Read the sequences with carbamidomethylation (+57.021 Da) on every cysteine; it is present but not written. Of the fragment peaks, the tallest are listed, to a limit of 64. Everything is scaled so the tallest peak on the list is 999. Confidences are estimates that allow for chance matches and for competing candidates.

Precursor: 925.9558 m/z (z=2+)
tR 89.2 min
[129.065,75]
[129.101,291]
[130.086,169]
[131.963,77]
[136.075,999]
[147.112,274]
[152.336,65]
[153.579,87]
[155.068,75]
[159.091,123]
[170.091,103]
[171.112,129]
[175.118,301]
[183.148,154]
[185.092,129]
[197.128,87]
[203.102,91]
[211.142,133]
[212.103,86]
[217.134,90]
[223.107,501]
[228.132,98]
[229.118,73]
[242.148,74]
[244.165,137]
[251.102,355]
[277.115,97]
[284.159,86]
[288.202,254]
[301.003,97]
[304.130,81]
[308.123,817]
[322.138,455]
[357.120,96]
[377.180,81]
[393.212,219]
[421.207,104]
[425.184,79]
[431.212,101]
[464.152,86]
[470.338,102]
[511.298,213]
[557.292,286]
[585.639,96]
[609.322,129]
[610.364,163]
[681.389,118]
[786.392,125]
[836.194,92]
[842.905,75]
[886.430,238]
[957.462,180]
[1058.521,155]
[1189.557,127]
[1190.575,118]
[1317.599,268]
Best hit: SYGLLGAMTAGGYAEYVK, 90%
Modifications: none
Monoisotopic mass: 1849.8920 Da
Intensity explained: 52%
Bond coverage: 10 of 17
Stretches of unproven order: S1-Y2, G6-A7, G11-Y13, A14-V17
Ion assignments: 129.065 = int. GA, 129.101 = y1-H2O, 130.086 = y1-NH3, 136.075 = immonium Y, 147.112 = y1, 171.112 = int. GL, 223.107 = a2, 242.148 = int. LGA, 251.102 = b2, 304.130 = int. AMT, 308.123 = b3, 393.212 = a4, 421.207 = b4, 609.322 = y5, 886.430 = y8, 957.462 = y9, 1058.521 = y10, 1189.557 = y11, 1317.599 = y13

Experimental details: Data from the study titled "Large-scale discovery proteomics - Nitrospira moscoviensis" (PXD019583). Species of origin: Nitrospira moscoviensis. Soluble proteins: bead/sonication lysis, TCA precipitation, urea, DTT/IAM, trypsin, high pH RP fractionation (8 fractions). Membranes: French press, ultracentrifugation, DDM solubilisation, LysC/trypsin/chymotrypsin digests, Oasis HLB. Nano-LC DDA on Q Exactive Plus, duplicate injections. Experimental condition: run type: fraction series; strain: M-1; genome: NZ_CP011801.1; material: cells; medium: NOB mineral salts medium with nitrite; setting: membrane bioreactor, steady state; extract: soluble protein fraction, high pH reversed-phase fractionated; fraction: high pH fraction 6. The peptides result from digestion with trypsin.